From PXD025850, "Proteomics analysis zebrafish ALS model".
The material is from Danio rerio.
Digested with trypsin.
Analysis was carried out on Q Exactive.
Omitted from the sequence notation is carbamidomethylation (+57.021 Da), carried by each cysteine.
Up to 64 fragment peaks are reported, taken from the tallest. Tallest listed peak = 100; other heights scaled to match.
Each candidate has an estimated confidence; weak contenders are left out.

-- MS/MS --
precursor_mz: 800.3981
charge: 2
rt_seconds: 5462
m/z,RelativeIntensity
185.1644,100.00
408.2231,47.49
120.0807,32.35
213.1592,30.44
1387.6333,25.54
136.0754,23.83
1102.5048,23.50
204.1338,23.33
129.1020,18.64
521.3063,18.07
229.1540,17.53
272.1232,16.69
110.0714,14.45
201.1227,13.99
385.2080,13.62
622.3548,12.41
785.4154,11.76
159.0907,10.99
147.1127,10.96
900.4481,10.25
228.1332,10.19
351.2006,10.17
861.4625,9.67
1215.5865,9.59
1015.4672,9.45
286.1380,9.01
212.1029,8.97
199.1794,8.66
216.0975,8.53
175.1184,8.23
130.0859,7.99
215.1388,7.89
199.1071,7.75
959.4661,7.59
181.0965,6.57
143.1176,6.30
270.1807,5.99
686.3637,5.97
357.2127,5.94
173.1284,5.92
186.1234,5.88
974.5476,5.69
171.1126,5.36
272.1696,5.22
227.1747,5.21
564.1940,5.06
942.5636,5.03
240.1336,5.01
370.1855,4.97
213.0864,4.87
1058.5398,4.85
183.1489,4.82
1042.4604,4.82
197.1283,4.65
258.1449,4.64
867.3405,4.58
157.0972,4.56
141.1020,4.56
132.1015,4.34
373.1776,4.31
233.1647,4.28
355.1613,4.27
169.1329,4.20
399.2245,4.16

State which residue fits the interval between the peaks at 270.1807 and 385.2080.
Taking the difference yields 115.0273, in agreement with aspartate (D), residue mass 115.0269.

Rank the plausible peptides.
LVGDLSDDYTIGFGK, probability 0.99

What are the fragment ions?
{"185.1644": "a_2", "408.2231": "y_4", "120.0807": "imm(F)", "213.1592": "b_2", "1387.6333": "y_13", "136.0754": "imm(Y)", "1102.5048": "y_10", "204.1338": "y_2", "129.1020": "y_1-H2O", "521.3063": "y_5", "272.1232": "internal-VGD", "201.1227": "internal-LS", "385.2080": "b_4", "622.3548": "y_6", "785.4154": "y_7", "147.1127": "y_1", "900.4481": "y_8", "351.2006": "y_3", "1215.5865": "y_11", "1015.4672": "y_9", "286.1380": "internal-GDL", "130.0859": "y_1-NH3", "215.1388": "internal-TI", "143.1176": "internal-IG-CO", "270.1807": "b_3", "357.2127": "a_4", "173.1284": "internal-LS-CO", "186.1234": "y_2-H2O", "171.1126": "internal-IG", "197.1283": "internal-TI-H2O", "157.0972": "internal-VG"}

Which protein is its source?
Integrin beta-4 isoform X1 (itgb4, A0AC58G6C8), residues 157 to 171.

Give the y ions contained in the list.
y1, y2, y3, y4, y5, y6, y7, y8, y9, y10, y11 and y13.

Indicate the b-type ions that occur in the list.
b2, b3 and b4.

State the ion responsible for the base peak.
You are looking at a_2 at m/z 185.1644, which corresponds to the first 2 residues (LV), charge 1+, minus CO.